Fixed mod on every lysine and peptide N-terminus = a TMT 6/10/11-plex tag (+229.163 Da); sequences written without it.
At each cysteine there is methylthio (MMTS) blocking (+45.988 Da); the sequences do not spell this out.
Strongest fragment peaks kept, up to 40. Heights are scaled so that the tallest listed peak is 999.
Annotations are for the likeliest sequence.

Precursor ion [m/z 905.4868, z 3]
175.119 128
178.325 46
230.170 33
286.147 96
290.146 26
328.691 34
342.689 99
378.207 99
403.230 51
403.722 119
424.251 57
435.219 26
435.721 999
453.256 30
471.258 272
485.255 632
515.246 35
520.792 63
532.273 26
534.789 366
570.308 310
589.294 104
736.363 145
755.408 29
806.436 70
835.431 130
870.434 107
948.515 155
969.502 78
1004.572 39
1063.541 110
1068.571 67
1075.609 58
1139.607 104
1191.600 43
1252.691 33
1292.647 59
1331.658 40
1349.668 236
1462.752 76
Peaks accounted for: y1 175.119; y2 290.146; y3 403.230; y4 532.273; y5 589.294; y6 736.363; y7 835.431; y8 948.515; y9 1063.541; y10 1191.600; y11 1292.647; y12 1349.668; y13 1462.752; b2 424.251; b3++ 286.147; b4++ 342.689; b5 755.408; b5++ 378.207; b6 870.434; b6++ 435.721; b7 969.502; b7++ 485.255; b8 1068.571; b8++ 534.789; b9 1139.607; b9++ 570.308; b10 1252.691; y4-NH3 515.246; y12-H2O 1331.658; b6-CH4SO 806.436; b8-CH4SO 1004.572; b9-CH4SO 1075.609; whole tag 230.170
Interpretation: GHM[Oxidation]LADVVAIIGTQDIVFGEIDR
Est. probability: 99%
Modified residues: oxidation on M3
Error: +2.7 ppm
Intensity explained: 89%
Species: Mus musculus
Precursor neutral mass: 2713.439 Da
Residues the ladder does not order: G1-H2

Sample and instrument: The origin of the sample is Mus musculus. Experimental condition: strain: C57BL/6J; material: quadriceps muscle; extract: TiO2 phosphopeptide enrichment (acetyl-lysine flow-through); sex: male; mixed groups: young, aged, aged + Corylin, pooled reference. Enzyme used for proteolysis: trypsin. The data come from Orbitrap Fusion Lumos.